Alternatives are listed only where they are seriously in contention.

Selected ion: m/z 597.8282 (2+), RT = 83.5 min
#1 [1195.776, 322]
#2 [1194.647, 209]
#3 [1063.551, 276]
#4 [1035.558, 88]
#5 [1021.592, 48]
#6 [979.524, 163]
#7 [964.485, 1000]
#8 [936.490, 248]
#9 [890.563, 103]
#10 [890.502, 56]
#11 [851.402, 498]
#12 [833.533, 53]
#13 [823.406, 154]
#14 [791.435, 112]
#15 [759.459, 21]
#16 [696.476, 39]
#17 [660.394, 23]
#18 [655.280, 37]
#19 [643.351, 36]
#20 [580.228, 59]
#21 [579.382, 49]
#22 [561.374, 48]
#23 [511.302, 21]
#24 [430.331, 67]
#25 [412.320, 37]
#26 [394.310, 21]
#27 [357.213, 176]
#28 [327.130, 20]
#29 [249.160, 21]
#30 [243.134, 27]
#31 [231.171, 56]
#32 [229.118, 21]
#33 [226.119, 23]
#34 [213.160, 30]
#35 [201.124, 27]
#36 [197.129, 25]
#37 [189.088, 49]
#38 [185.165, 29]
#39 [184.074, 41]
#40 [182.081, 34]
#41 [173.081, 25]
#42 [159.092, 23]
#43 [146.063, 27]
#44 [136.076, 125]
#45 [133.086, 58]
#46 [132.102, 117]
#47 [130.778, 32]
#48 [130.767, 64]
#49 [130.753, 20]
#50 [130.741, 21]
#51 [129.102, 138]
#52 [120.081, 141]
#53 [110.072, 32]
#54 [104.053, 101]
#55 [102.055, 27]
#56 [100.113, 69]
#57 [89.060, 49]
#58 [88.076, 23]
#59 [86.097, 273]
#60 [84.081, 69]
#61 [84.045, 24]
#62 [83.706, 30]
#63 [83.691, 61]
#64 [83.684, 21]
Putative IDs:
1. (+42.01)-MMGHRPVLVL 0.99
Mods: acetylation on the N-terminus | Molecular formula: C53H91N15O12S2 | Monoisotopic mass: 1193.6413 Da | Explained intensity: 58% | Backbone bonds with an ion: 8 of 9 | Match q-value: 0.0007 | From protein: T-complex protein 1 subunit gamma (CCT3, P49368) | Protein positions: 1-10 | Measured neutral mass: 1193.642 Da
Assignments: 86.10 [Imm-L/I], 104.05 [Imm-M], 110.07 [Imm-H], 132.10 [y1], 146.06 [a1], 197.13 [int PV], 213.16 [y2-H2O], 231.17 [y2], 511.30 [y9²⁺], 655.28 [b5], 696.48 [y6], 823.41 [a7], 833.53 [y7], 851.40 [b7], 890.56 [y8], 936.49 [a8], 964.49 [b8], 1021.59 [y9], 1035.56 [a9], 1063.55 [b9], 1194.65 [precursor]

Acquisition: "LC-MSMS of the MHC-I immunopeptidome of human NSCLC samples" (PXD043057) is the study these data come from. The sample comes from Homo sapiens. Sample conditions: material: lung tumor tissue; clinical group: non-small cell lung carcinoma; extract: MHC class I immunoprecipitation (W6/32), eluted peptides. Digestion: none; peptides measured without protease treatment. Instrument: orbitrap.